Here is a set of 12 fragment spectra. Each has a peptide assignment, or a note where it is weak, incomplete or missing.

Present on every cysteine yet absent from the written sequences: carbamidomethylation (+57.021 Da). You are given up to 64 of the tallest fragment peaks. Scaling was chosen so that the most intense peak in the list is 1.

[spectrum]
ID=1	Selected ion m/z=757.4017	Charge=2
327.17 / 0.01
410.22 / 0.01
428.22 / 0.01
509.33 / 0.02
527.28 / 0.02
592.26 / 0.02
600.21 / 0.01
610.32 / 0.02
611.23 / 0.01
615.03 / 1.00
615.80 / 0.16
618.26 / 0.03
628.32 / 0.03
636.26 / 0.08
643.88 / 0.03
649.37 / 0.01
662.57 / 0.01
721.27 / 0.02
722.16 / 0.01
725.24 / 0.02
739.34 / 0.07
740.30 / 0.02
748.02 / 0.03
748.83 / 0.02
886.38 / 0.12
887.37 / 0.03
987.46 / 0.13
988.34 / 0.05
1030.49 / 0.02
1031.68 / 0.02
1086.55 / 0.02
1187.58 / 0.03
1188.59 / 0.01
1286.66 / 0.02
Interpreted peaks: 987.46 = y9, 886.38 = y8, 988.34 = y9 isotope, 1187.58 = y11, 887.37 = y8 isotope, 643.88 = y12++, 628.32 = b6, 509.33 = b5-H2O, 610.32 = b6-H2O, 527.28 = b5, 410.22 = b4-H2O, 428.22 = b4, 1188.59 = y11 isotope, 327.17 = b3
Best match: VQVTVTPEAAQSQR (0.90)
Calculated mass: 1512.7896 Da; Intensity explained: 25%; Protein's organism: Chlamydomonas reinhardtii; Precursor neutral mass: 1512.789 Da

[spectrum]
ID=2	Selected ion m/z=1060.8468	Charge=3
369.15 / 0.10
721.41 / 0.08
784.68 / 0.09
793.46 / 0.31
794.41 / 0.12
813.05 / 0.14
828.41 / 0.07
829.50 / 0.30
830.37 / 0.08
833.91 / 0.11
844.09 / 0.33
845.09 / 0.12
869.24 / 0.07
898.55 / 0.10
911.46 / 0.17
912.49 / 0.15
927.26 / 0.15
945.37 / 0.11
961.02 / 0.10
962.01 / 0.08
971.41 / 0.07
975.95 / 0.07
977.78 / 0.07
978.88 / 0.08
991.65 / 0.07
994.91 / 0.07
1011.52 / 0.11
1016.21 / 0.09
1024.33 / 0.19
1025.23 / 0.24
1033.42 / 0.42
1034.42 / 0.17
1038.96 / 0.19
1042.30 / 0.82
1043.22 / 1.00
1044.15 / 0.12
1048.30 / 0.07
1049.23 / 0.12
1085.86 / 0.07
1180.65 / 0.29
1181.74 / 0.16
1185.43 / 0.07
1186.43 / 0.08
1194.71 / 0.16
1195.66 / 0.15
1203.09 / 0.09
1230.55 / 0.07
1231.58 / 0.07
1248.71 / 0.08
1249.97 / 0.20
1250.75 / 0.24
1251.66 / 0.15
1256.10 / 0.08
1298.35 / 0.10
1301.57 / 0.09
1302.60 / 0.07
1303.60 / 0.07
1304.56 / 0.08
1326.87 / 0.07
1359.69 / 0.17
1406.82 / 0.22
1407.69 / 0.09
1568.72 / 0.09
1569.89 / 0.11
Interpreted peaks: 1042.30 = y21++, 1033.42 = y21-H2O++ or y21-NH3++, 793.46 = y7, 1406.82 = b27++, 911.46 = y19++, 1359.69 = b11, 1194.71 = b23++, 794.41 = y7 isotope, 369.15 = y3, 1256.10 = y25++, 994.91 = b18++, 991.65 = y20++
Best match: WRDIVLTDVTCPSASDGDGADGVPVEVPPR (0.60); or another sequence or form (0.40)
Precursor neutral mass: 3179.519 Da

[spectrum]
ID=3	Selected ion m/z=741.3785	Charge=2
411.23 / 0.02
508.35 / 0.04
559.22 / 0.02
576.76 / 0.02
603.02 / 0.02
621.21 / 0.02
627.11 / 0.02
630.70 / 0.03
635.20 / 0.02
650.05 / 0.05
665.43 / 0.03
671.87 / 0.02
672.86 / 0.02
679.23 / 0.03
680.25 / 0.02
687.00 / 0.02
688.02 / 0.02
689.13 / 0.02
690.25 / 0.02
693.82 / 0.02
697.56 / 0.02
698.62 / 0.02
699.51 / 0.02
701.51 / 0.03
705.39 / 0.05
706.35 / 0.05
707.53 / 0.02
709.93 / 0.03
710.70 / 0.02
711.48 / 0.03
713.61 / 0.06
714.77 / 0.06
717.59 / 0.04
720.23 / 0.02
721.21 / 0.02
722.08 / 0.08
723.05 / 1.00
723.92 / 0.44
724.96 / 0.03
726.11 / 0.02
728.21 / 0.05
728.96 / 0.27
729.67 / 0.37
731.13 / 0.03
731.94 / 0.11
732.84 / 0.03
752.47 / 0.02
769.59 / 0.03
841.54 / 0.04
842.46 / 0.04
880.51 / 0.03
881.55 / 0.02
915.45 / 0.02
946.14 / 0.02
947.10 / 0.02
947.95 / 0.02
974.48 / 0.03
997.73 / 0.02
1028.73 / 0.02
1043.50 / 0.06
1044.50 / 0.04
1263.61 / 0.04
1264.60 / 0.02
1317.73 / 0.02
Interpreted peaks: 731.94 = prec-H2O++, 1043.50 = y8, 1044.50 = y8 isotope, 508.35 = y4, 1263.61 = y10, 974.48 = b8, 880.51 = y7, 1264.60 = y10 isotope, 621.21 = y5, 411.23 = a4
Best match: AFGYYQMITFLK (0.90)
Calculated mass: 1480.7425 Da; Intensity explained: 11%; Protein's organism: Chlamydomonas reinhardtii; Precursor neutral mass: 1480.742 Da

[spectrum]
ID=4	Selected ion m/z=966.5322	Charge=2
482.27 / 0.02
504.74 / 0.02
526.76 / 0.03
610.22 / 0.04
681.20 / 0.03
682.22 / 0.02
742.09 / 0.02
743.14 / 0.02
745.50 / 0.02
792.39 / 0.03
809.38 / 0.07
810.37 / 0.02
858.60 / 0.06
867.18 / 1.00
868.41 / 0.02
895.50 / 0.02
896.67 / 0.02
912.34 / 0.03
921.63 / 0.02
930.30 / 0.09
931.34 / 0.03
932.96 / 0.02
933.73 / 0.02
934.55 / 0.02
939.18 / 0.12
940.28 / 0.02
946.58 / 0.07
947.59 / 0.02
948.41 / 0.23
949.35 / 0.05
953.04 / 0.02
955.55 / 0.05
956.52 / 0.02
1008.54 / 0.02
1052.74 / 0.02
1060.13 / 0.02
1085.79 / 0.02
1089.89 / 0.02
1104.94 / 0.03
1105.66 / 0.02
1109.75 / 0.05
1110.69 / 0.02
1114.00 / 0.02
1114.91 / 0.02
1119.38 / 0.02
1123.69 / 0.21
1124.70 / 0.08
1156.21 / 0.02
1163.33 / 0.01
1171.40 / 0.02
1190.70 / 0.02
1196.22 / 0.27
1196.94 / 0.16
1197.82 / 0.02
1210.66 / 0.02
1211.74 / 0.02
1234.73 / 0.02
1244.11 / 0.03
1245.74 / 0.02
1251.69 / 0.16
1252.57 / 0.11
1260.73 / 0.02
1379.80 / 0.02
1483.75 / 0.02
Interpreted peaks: 867.18 = y16++, 1123.69 = y11, 1251.69 = y12, 1252.57 = y12 isotope, 1124.70 = y11 isotope, 809.38 = b7, 858.60 = y8, 955.55 = y9, 792.39 = b7-NH3, 1105.66 = y11-H2O, 1008.54 = y10-H2O, 1234.73 = y12-NH3, 810.37 = b7 isotope, 956.52 = y9 isotope
Best match: AQPQQQQPAPATELALLK (0.90)
Calculated mass: 1931.0476 Da; Intensity explained: 50%; Protein's organism: Chlamydomonas reinhardtii; Precursor neutral mass: 1931.050 Da

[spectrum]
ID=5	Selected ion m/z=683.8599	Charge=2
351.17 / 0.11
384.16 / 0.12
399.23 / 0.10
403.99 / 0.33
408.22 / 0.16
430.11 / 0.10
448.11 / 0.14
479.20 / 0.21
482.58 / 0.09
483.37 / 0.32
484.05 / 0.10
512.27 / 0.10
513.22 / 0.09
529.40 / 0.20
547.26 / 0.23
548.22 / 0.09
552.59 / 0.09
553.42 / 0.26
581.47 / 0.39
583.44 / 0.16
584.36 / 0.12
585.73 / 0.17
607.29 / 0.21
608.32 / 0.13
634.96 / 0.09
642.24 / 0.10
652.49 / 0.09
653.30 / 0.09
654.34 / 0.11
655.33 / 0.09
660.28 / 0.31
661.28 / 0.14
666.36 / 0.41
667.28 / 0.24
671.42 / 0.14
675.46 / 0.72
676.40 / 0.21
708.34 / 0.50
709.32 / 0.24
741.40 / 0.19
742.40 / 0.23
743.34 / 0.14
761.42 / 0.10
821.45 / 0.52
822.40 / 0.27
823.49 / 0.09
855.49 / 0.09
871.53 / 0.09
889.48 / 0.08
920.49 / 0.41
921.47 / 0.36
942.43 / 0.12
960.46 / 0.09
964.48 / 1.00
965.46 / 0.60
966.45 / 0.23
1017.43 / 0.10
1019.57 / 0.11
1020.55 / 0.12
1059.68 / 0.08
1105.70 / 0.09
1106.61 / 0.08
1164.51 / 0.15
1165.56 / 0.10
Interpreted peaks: 741.40 = y7, 583.44 = y5, 408.22 = b3-H2O, 654.34 = y6, 512.27 = y4, 399.23 = y3, 1105.70 = b10, 855.49 = b8
Best match: VYYSISAAIHSR (0.90)
Calculated mass: 1365.7041 Da; Intensity explained: 8%; Protein's organism: Chlamydomonas reinhardtii; Precursor neutral mass: 1365.705 Da

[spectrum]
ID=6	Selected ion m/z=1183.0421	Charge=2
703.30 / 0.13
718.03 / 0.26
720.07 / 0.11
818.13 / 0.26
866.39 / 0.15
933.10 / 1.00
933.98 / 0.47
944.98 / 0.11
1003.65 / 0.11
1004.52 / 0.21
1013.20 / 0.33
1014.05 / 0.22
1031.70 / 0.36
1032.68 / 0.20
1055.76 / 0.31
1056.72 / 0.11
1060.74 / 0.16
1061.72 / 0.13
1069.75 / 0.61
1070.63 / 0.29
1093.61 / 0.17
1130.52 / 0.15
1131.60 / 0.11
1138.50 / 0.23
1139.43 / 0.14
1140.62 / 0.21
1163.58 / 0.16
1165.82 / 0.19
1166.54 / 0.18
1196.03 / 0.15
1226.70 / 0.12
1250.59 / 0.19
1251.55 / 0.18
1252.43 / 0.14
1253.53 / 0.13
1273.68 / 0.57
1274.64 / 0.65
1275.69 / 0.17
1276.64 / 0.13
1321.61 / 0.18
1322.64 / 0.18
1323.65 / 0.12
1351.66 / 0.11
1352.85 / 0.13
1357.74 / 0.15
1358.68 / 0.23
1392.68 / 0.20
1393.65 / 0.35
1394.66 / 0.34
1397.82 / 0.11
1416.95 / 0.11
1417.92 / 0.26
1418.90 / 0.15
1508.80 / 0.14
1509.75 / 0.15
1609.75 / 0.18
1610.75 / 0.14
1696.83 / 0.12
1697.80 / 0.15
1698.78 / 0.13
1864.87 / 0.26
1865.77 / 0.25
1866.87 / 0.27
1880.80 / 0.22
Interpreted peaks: 1392.68 = y13, 1250.59 = y11, 1322.64 = y12 isotope, 1321.61 = y12, 1251.55 = y11 isotope, 1163.58 = y10, 866.39 = y8, 703.30 = y7, 1003.65 = y9
Best match: LDLCPASTDAASCHYTDLAGVK (0.90)
Calculated mass: 2364.0726 Da; Intensity explained: 10%; Protein's organism: Chlamydomonas reinhardtii; Precursor neutral mass: 2364.070 Da

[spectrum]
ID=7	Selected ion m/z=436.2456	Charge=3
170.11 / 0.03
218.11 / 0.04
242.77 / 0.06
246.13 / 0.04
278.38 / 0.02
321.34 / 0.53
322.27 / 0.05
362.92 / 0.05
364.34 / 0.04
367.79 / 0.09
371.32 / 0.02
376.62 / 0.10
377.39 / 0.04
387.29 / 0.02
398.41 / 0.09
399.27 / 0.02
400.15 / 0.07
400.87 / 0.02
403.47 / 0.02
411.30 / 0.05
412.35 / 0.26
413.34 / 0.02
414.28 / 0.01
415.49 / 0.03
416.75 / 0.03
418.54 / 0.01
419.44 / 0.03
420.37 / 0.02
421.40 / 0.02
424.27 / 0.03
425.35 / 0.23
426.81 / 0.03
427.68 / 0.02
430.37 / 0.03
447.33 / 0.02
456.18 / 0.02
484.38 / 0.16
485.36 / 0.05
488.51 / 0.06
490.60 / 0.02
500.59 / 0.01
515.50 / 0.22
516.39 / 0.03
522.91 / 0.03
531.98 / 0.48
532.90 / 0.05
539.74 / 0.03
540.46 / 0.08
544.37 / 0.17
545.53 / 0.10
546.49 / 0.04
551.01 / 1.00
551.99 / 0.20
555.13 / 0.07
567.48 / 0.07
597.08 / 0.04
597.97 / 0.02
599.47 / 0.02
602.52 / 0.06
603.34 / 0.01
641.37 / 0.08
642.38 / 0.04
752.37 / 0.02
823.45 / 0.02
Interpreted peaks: 412.35 = b7++, 484.38 = y4, 376.62 = b6++, 367.79 = b6-H2O++, 485.36 = y4 isotope, 411.30 = y7++, 387.29 = y3
Best match: SELREHAPLVR (0.90)
Calculated mass: 1305.7153 Da; Intensity explained: 13%; Protein's organism: Chlamydomonas reinhardtii; Precursor neutral mass: 1305.715 Da

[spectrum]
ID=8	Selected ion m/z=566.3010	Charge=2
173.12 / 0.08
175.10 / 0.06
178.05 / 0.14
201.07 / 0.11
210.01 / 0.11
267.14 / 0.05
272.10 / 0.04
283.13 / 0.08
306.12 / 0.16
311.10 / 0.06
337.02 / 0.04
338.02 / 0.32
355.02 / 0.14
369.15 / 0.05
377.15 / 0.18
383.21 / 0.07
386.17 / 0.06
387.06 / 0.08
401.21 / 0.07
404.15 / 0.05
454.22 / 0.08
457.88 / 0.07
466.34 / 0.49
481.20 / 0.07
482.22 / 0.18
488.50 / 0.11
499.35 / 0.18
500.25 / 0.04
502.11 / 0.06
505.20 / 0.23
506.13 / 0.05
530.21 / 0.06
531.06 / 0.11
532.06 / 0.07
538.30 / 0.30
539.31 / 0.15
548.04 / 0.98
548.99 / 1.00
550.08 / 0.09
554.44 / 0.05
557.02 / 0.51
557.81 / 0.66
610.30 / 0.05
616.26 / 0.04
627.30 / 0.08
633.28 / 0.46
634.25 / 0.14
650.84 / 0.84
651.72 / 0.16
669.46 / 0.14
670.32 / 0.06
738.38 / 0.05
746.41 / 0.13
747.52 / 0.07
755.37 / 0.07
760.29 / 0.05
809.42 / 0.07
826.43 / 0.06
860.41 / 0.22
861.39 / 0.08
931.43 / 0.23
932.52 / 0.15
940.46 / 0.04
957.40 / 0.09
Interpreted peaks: 557.02 = prec-H2O++, 466.34 = y8++, 633.28 = y5, 931.43 = y8, 505.20 = y4, 860.41 = y7, 482.22 = b5-NH3, 377.15 = y3, 499.35 = b5, 306.12 = y2, 932.52 = y8 isotope, 634.25 = y5 isotope, 746.41 = y6, 201.07 = b2, 957.40 = b9, 861.39 = y7 isotope, 173.12 = a2, 627.30 = b6, 809.42 = b8-NH3, 747.52 = y6 isotope, 755.37 = b7, 481.20 = b5-H2O, 386.17 = b4, 826.43 = b8, 175.10 = y1, 506.13 = y4 isotope, 738.38 = b7-NH3, 610.30 = b6-NH3, 369.15 = b4-NH3, 940.46 = b9-NH3, 500.25 = b5 isotope, 272.10 = b3, 616.26 = y5-NH3
Best match: SLANLQQAMR (0.99)
Calculated mass: 1130.5866 Da; Intensity explained: 42%; Protein's organism: Chlamydomonas reinhardtii; Precursor neutral mass: 1130.587 Da

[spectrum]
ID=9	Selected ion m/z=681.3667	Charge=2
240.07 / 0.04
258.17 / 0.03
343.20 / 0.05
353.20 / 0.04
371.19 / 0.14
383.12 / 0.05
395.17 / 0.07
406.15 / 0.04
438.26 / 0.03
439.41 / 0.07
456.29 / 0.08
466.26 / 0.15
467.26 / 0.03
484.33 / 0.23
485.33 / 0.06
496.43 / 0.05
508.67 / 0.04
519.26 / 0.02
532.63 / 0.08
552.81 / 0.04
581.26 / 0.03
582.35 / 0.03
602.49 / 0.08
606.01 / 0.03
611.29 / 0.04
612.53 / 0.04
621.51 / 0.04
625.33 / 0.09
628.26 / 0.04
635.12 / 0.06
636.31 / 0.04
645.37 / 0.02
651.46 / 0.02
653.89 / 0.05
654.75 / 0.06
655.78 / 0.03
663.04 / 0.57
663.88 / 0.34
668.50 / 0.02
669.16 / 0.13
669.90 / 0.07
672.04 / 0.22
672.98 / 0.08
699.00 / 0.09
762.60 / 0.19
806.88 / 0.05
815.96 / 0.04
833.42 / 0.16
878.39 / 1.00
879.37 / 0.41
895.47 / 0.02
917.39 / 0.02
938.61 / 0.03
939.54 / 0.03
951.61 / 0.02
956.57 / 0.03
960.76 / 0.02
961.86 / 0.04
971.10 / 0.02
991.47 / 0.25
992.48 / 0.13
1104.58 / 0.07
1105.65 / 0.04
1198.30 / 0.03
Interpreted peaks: 878.39 = y7, 879.37 = y7 isotope, 991.47 = y8, 484.33 = b5, 672.04 = prec-H2O++, 466.26 = b5-H2O, 371.19 = b4, 992.48 = y8 isotope, 602.49 = y10++, 456.29 = a5, 1104.58 = y9, 485.33 = b5 isotope, 343.20 = a4, 240.07 = b3-H2O, 353.20 = b4-H2O, 552.81 = y9++, 406.15 = y3, 1105.65 = y9 isotope, 938.61 = b9-H2O, 581.26 = b6, 258.17 = b3, 956.57 = b9, 519.26 = y4
Best match: ASVILPDFIACR (0.99)
Calculated mass: 1360.7173 Da; Intensity explained: 52%; Protein's organism: Chlamydomonas reinhardtii; Precursor neutral mass: 1360.719 Da

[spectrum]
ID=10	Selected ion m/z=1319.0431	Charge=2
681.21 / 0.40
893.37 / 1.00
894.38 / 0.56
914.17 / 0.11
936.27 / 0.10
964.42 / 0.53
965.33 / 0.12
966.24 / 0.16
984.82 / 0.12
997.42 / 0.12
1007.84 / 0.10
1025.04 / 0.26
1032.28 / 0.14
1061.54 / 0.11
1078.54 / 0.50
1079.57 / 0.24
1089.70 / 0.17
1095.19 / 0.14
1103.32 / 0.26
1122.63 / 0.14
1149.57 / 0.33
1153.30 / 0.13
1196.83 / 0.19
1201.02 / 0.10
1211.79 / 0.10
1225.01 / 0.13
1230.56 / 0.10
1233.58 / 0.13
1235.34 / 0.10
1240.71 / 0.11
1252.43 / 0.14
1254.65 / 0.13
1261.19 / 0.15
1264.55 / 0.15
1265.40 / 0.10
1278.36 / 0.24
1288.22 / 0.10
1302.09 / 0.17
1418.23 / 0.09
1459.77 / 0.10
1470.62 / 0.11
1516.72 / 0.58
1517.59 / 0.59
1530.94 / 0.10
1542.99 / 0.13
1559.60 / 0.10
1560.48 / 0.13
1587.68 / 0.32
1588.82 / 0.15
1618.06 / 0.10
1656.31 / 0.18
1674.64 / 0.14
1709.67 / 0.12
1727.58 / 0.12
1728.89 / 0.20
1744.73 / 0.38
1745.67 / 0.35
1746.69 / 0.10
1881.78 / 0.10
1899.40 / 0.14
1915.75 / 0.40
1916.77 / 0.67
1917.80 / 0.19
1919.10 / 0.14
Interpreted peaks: 893.37 = y8, 1517.59 = y14 isotope, 1516.72 = y14, 894.38 = y8 isotope, 964.42 = y9, 1078.54 = y10, 1915.75 = y18, 681.21 = y6, 1744.73 = b17, 1745.67 = b17 isotope, 1149.57 = y11, 1587.68 = y15, 1103.32 = b11-H2O, 1079.57 = y10 isotope, 1196.83 = y22++, 1588.82 = y15 isotope, 1032.28 = b10-H2O, 1153.30 = y21++, 1727.58 = b17-NH3, 965.33 = y9 isotope, 1470.62 = b14-H2O, 1559.60 = b15, 1459.77 = y13
Best match: TGSSQCTPCAAGFYANAPDSATSCR (0.90)
Calculated mass: 2636.0690 Da; Intensity explained: 56%; Precursor neutral mass: 2636.072 Da

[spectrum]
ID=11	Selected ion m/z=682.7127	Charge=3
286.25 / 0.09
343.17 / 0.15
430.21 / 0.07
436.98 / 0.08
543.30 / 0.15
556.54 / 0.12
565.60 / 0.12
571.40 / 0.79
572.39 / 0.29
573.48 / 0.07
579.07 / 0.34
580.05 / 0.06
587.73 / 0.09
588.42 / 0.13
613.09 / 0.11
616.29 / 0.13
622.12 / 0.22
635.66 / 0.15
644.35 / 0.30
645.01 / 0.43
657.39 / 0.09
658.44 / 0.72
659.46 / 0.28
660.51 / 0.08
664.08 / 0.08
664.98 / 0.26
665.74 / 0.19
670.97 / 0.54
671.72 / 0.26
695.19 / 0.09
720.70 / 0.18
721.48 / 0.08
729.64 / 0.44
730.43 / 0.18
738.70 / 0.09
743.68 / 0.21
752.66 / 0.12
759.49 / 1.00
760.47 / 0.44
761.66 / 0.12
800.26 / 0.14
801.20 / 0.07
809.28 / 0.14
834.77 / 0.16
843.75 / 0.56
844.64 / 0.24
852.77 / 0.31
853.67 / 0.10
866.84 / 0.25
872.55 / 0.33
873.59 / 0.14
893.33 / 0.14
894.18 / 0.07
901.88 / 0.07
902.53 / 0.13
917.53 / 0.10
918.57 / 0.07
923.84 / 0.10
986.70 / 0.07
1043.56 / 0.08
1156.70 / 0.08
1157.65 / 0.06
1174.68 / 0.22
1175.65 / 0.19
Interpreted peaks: 759.49 = y7, 571.40 = y5, 658.44 = y6, 843.75 = b17++, 760.47 = y7 isotope, 729.64 = b15-H2O++, 579.07 = b12-H2O++, 872.55 = y8, 852.77 = y16++, 644.35 = b13++, 572.39 = y5 isotope, 659.46 = y6 isotope, 622.12 = y12++, 1174.68 = b12, 1175.65 = b12 isotope, 343.17 = b4, 543.30 = b6, 809.28 = y15++, 873.59 = y8 isotope, 752.66 = y14++, 556.54 = y11-H2O++, 565.60 = y11++, 613.09 = y12-H2O++, 917.53 = b9, 657.39 = b7, 738.70 = b15++, 286.25 = y5++, 1043.56 = b11-H2O, 436.98 = y8++, 901.88 = y17++, 918.57 = b9 isotope, 430.21 = b5
Best match: GGEVSLNFLGSLLTSPLSVR (0.99)
Calculated mass: 2045.1157 Da; Intensity explained: 62%; Protein's organism: Chlamydomonas reinhardtii; Precursor neutral mass: 2045.116 Da

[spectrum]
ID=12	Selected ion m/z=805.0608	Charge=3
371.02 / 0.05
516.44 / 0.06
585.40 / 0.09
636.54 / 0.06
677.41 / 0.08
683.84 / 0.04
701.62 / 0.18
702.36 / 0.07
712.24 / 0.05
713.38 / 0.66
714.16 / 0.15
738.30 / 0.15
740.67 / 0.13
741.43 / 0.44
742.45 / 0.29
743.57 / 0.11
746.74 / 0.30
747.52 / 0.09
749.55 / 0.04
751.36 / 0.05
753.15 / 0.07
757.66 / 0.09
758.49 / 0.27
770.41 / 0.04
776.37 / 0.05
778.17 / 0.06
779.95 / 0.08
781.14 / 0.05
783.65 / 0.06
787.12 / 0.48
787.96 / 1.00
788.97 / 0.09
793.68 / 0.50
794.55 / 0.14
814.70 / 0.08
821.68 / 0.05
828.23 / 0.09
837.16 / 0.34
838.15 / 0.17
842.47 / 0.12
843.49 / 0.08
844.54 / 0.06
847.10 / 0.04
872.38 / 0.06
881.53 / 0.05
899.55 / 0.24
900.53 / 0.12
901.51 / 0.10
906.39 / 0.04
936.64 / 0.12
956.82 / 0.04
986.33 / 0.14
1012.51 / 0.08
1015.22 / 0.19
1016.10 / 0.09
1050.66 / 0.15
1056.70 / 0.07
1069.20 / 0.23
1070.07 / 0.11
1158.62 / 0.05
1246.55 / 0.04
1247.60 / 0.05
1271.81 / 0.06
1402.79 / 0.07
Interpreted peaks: 741.43 = y9, 837.16 = b16++, 899.55 = y11, 701.62 = b13++, 900.53 = y11 isotope, 842.47 = y10, 1012.51 = y12, 677.41 = y15-H2O++, 843.49 = y10 isotope, 516.44 = y6, 712.24 = b7-NH3, 881.53 = y11-H2O
Best match: GTTPENEELADLMLGTPGAAAAAGR (0.90)
Calculated mass: 2412.1591 Da; Intensity explained: 20%; Protein's organism: Chlamydomonas reinhardtii; Precursor neutral mass: 2412.161 Da

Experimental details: Taxon: Chlamydomonas reinhardtii. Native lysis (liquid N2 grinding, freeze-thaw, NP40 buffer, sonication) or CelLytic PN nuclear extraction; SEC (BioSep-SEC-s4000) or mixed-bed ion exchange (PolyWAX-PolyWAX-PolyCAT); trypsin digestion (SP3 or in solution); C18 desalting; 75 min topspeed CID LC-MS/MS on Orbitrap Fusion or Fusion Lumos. The proteins were cleaved with trypsin. Fragments were measured at unit resolution, so match them within 0.5 m/z.